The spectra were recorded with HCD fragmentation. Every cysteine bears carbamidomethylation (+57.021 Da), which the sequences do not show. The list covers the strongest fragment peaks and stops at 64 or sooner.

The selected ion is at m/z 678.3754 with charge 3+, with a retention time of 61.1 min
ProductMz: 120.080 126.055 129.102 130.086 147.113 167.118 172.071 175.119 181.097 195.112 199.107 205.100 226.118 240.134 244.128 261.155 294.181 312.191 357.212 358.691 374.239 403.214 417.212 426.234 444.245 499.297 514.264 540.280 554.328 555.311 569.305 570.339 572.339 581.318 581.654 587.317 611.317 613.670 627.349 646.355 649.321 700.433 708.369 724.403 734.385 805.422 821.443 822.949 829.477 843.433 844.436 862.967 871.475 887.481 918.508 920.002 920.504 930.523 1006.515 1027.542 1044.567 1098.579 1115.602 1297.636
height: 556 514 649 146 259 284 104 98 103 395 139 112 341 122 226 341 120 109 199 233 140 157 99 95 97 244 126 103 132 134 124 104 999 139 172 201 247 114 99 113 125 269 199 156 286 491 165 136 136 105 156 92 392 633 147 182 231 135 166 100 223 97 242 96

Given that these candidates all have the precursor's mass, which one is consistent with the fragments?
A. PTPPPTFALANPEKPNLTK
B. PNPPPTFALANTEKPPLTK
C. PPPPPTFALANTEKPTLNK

Option C, PPPPPTFALANTEKPTLNK.

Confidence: 99%
Assigned peaks: 120.080 imm F, 129.102 y1-H2O, 130.086 y1-NH3, 147.113 y1, 167.118 a2, 181.097 internal PT-H2O, 195.112 b2, 199.107 internal PT, 244.128 y2-NH3, 261.155 y2, 294.181 internal PTL-H2O, 312.191 internal PTL, 357.212 y3-NH3, 374.239 y3, 417.212 internal PTFA, 426.234 internal PTLN, 514.264 internal PPTFA, 540.280 internal PPPTF, 554.328 y5-H2O, 555.311 y5-NH3, 569.305 b6-H2O, 572.339 y5, 581.318 y16+++, 581.654 y16+++ 13C, 587.317 b6, 611.317 internal PPPTFA, 613.670 y17+++, 627.349 internal PPTFAL, 700.433 y6, 734.385 b7, 805.422 b8, 822.949 y15++, 829.477 y7, 862.967 y16-NH3++, 871.475 y16++, 918.508 b9, 920.002 y17++, 920.504 y17++ 13C, 930.523 y8, 1027.542 y9-NH3, 1044.567 y9, 1098.579 y10-NH3, 1115.602 y10